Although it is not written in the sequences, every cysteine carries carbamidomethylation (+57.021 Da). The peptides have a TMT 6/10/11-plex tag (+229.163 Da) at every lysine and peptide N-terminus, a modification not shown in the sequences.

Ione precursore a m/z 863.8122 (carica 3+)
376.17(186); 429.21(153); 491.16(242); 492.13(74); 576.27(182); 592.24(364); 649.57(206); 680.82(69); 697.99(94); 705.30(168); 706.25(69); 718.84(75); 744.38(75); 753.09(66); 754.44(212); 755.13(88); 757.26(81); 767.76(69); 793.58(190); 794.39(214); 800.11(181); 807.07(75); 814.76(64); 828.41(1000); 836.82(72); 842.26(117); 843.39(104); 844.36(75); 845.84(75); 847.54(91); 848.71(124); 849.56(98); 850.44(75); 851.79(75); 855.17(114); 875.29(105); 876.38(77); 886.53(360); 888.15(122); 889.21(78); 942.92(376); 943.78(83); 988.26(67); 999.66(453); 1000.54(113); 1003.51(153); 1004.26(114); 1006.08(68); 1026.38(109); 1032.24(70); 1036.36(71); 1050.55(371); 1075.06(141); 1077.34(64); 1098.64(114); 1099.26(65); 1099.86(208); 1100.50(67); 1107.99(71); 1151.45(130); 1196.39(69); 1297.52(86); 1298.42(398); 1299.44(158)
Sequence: FIDSYVLEYQVQGLLTDK - very high
Chemical formula: C115[13C]8H191N23[15N]2O35 | Calculated monoisotopic mass: 2588.4144 Da | Precursor mass error: +0.2 ppm | Matched intensity: 34% | Bonds covered: 8 of 17 | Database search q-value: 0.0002 | From protein: CBP80/20-dependent translation initiation factor (Ctif, Q6PEE2) | Protein's organism: Mus musculus | Observed mass: 2588.415 Da | Residues whose order the peaks leave open: F1-I2, D3-Q10, Q12-G13
Peak assignments:
376.17  y1
491.16  y2
492.13  y2 M+1
592.24  y3
705.30  y4
706.25  y4 M+1
744.38  b10 2+
794.39  b11 2+
886.53  b13 2+
942.92  b14 2+
999.66  b15 2+
1003.51  y7
1050.55  y16 2+
1098.64  b17-H2O 2+ or y17-NH3 2+

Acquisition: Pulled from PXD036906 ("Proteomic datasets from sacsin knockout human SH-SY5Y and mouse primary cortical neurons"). The sample derives from Mus musculus. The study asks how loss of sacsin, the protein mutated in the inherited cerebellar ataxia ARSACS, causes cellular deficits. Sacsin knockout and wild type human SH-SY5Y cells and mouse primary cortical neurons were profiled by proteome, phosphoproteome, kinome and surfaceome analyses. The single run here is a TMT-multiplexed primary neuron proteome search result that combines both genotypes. The protein sample was treated with trypsin for digestion. For these spectra the fragmentation method was CID. The fragment scans are low resolution (about ±0.5 m/z).